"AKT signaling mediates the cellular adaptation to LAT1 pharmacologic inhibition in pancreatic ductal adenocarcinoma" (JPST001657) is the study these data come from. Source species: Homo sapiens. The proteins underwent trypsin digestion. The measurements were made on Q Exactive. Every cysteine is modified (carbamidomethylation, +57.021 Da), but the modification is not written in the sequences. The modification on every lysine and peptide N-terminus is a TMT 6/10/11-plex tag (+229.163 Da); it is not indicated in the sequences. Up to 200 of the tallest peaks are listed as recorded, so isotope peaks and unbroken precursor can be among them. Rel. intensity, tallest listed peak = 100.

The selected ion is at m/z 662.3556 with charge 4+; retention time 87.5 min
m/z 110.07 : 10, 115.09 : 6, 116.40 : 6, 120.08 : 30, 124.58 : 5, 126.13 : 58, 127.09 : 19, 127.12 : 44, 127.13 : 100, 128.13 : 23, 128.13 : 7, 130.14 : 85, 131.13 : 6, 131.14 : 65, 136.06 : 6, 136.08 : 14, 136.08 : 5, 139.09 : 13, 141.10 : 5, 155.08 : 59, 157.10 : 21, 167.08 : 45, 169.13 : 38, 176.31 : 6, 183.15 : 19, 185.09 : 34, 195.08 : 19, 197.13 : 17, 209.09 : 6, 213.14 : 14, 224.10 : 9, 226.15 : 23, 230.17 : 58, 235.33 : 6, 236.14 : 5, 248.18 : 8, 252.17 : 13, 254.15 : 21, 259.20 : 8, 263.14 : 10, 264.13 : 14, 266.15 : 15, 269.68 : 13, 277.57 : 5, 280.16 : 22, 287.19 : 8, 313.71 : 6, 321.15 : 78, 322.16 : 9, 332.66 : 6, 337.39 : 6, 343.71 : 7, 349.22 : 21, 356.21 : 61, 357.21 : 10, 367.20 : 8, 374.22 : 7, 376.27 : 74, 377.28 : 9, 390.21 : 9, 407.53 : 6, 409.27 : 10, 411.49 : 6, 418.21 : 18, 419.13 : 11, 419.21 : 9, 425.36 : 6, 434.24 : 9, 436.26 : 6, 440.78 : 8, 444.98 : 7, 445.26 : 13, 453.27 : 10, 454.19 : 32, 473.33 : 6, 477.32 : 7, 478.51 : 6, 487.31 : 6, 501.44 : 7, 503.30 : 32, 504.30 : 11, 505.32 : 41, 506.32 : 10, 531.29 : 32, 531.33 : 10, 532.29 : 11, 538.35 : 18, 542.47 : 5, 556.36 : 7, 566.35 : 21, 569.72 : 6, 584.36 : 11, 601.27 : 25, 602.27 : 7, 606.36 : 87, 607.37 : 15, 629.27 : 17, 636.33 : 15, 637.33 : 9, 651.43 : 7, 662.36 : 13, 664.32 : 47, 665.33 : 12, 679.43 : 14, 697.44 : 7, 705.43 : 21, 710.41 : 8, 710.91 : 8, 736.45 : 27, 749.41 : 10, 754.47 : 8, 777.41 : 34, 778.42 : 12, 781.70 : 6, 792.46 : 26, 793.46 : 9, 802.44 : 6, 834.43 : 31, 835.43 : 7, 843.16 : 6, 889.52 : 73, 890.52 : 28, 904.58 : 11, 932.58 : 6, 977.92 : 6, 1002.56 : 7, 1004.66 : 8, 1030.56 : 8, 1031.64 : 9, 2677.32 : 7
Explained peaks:
reporter ion	127.13
y3	606.36
reporter ion	130.14
y1	376.27
y6	889.52
reporter ion	131.14
b2-H3PO4	356.21
cleaved tag	230.17
reporter ion	126.13
b4	664.32
reporter ion	127.12
y2	505.32
b5	777.41
b2	454.19
b6	834.43
y6 iso1	890.52
b6-H3PO4	736.45
y5	792.46
reporter ion	128.13
int GPV	254.15
y4	705.43
b4-H3PO4	566.35
int PGPS[Phospho]PI	629.27
a4	636.33
y3 iso1	607.37
b5-H3PO4	679.43
y6^2	445.26
b4 iso1	665.33
b5 iso1	778.42
int PGPS[Phospho]	419.13
b3-H3PO4	453.27
b2-H3PO4 iso1	357.21
y2 iso1	506.32
a5	749.41
y1 iso1	377.28
y5 iso1	793.46
b9-H3PO4	1031.64
a4 iso1	637.33
b1	287.19
b8	1030.56
a1	259.20
y12-H3PO4^2	710.41
y12-H3PO4^2 iso1	710.91
a8	1002.56
b6 iso1	835.43
reporter ion	128.13
y2-H2O	487.31
y6-H2O^2	436.26
b8-H3PO4	932.58
reporter ion	131.13
Best hit: GS[Phospho]PLLGPVVPGPS[Phospho]PIPSVTEK, probability 99%
Formula: C109[13C]8H196N24[15N]2O38P2; Precursor mass error: +1.7 ppm; Matched intensity: 56%; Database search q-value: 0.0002; From protein: Centromere protein F (CENPF, P49454); Protein positions: 2899-2919; Residues the ladder does not order: P3-L4, P7-V8, V9-I15